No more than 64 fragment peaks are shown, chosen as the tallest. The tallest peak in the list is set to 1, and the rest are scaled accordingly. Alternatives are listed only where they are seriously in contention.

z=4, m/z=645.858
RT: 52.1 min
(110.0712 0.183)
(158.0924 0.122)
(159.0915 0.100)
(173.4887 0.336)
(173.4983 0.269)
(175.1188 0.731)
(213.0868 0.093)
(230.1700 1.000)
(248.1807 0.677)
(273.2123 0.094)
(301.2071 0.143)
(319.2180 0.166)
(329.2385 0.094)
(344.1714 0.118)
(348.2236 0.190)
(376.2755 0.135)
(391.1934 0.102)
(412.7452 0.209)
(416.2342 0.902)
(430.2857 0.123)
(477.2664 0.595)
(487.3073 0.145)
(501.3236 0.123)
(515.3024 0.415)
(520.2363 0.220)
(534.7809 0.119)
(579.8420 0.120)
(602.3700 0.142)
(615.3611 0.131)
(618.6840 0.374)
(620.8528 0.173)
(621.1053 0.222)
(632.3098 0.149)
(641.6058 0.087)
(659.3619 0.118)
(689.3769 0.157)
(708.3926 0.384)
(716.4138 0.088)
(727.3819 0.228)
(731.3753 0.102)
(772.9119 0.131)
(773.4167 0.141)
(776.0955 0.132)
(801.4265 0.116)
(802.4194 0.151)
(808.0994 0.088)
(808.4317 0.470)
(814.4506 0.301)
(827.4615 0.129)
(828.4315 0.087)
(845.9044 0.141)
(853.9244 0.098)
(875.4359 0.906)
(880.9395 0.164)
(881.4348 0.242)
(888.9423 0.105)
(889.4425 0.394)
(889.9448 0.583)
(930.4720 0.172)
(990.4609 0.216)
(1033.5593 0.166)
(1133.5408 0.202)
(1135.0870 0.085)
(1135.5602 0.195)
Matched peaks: 175.1188 is y1, 348.2236 is y3++, 412.7452 is y4++, 477.2664 is y5++, 534.7809 is y6++, 827.4615 is y9++, 618.6840 is y11+++, 1033.5593 is y13++, 689.3769 is y13+++, 515.3024 is b2, 727.3819 is b4, 828.4315 is b5, 814.4506 is b10++, 158.0924 is y1-NH3, 487.3073 is a2, 641.6058 is precursor-NH3++++, 731.3753 is internal-K(tmt)EDE, 230.1700 is cleaved tag
Ranking:
* (tmt)-GK(succ)PDTVVK(tmt)EDEEYK(tmt)R	90%
Calculated mass: 2579.4051 Da
Explained intensity: 34%
Backbone bonds with an ion: 9 of 14
Protein match: Acetyl-CoA acetyltransferase, mitochondrial (ACAT1, A0A4X1UYA3)
Position in protein: 291-305
Protein's organism: Sus scrofa
Observed mass: 2579.403 Da

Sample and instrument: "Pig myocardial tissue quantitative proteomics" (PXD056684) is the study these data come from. Species of origin: Sus scrofa domesticus. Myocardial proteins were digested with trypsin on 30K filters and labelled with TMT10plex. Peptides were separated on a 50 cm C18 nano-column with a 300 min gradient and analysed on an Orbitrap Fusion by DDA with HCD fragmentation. Sample details: strain: Large White; material: myocardial tissue. The sample was digested using trypsin. Acquired on Orbitrap Fusion with HCD.